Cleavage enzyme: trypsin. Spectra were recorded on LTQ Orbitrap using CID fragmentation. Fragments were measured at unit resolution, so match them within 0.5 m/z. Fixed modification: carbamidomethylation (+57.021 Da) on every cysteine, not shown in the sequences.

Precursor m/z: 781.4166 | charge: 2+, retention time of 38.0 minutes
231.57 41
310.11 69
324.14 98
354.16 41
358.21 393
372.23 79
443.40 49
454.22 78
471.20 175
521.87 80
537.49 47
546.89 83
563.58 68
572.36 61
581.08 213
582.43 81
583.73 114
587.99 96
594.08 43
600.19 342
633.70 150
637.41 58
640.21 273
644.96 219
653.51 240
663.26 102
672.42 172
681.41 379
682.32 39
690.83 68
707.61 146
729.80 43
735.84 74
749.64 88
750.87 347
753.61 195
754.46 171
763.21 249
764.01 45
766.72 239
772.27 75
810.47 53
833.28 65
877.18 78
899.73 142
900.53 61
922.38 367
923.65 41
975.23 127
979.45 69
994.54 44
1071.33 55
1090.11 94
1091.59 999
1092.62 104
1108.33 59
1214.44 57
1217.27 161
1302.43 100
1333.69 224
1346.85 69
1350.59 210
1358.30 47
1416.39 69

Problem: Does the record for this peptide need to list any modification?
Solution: No modifications to list.

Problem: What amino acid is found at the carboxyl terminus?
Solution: That is lysine (K).

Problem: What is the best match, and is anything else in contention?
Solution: VEELPQLIGESYGK
Confidence: 90%

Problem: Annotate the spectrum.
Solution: y4 454.22; y6 640.21; y7 753.61; y9 994.54; y10 1091.59; y12 1333.69; b3 358.21; b4 471.20; b8 922.38; b9 979.45; a4 443.40; y10 isotope 1092.62